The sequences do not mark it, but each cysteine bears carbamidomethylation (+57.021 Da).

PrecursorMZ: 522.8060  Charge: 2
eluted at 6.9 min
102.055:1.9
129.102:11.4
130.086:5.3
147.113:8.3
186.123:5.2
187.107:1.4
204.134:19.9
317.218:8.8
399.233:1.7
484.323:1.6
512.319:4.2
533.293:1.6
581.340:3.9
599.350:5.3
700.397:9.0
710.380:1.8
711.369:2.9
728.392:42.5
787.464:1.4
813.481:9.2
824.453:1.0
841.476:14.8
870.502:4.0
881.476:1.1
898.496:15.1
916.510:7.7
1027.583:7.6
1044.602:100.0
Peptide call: REILSELGK
Confidence in the match: firm, 99%
PTMs: none | Formula: C45H81N13O15 | Explained intensity: 94% | Neutral mass: 1043.597 Da
Assigned peaks: [(147.113, "y1"), (204.134, "y2"), (317.218, "y3"), (533.293, "y5"), (399.233, "b3"), (512.319, "b4"), (599.350, "b5"), (728.392, "b6"), (841.476, "b7"), (898.496, "b8"), (129.102, "y1-H2O"), (130.086, "y1-NH3"), (186.123, "y2-H2O"), (187.107, "y2-NH3"), (581.340, "b5-H2O"), (710.380, "b6-H2O"), (711.369, "b6-NH3"), (824.453, "b7-NH3"), (881.476, "b8-NH3"), (484.323, "a4"), (700.397, "a6"), (813.481, "a7"), (870.502, "a8"), (1044.602, "precursor"), (102.055, "immonium E")]

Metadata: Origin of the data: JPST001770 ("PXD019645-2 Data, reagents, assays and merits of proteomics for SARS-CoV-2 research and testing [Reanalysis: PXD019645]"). Digestion protease: trypsin. Instrument = Orbitrap Fusion Lumos.